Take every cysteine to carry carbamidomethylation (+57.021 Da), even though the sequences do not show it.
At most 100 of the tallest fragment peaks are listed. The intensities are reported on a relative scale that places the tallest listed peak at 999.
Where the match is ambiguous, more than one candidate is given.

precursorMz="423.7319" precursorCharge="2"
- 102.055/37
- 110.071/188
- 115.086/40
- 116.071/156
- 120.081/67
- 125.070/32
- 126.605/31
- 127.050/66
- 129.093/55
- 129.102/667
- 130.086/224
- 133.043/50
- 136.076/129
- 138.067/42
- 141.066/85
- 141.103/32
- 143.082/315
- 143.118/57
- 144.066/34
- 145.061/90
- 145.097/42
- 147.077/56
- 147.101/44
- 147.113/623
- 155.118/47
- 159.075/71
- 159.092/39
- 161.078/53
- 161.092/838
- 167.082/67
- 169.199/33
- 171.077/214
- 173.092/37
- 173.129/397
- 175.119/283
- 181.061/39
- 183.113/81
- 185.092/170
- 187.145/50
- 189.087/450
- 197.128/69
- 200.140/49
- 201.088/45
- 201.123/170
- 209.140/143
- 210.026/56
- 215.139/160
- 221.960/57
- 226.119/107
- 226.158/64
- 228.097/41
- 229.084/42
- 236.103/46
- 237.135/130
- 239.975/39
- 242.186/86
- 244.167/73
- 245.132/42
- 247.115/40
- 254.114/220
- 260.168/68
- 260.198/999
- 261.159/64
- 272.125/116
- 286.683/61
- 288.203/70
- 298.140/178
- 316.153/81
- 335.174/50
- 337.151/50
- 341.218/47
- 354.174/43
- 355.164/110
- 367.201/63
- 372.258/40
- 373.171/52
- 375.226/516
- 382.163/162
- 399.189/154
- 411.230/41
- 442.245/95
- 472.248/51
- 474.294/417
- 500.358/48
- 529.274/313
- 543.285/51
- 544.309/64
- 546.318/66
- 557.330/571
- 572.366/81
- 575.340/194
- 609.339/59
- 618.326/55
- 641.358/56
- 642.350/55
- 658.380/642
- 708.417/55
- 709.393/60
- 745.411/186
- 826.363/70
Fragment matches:
147.113 y1
260.198 y2
375.226 y3
474.294 y4
575.340 y5
658.380 y6
745.411 y7
189.087 b2
272.125 b3
373.171 b4
472.248 b5
129.102 y1-18
130.086 y1-17
242.186 y2-18
557.330 y5-18
641.358 y6-17
171.077 b2-18
254.114 b3-18
355.164 b4-18
161.092 a2
167.082 int T(-18.01)T-18
173.129 int TV-28
183.113 int TV-18
185.092 int T(-18.01)T
201.123 int TV
298.140 int TVD-18
316.153 int TVD
399.189 int T(-18.01)TVD
Candidates, best first:
  TST(-18.01)TVDLK, 80%
  TSTT(-18.01)VDLK, 10%
The fragments leave the site open.
Precursor neutral mass: 845.449 Da

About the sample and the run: The study's record names Homo sapiens and Mus musculus. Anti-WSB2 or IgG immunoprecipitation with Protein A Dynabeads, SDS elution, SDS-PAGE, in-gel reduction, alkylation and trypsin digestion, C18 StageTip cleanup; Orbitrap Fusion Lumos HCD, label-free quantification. Conditions of this sample: material: spermatogonia cell line lysate; treatment: anti-WSB2 pull-down. Proteolysis was carried out with trypsin. MS instrument: Orbitrap Fusion Lumos. Processing: isotope clusters collapsed and converted to charge 1; other peaks left as measured.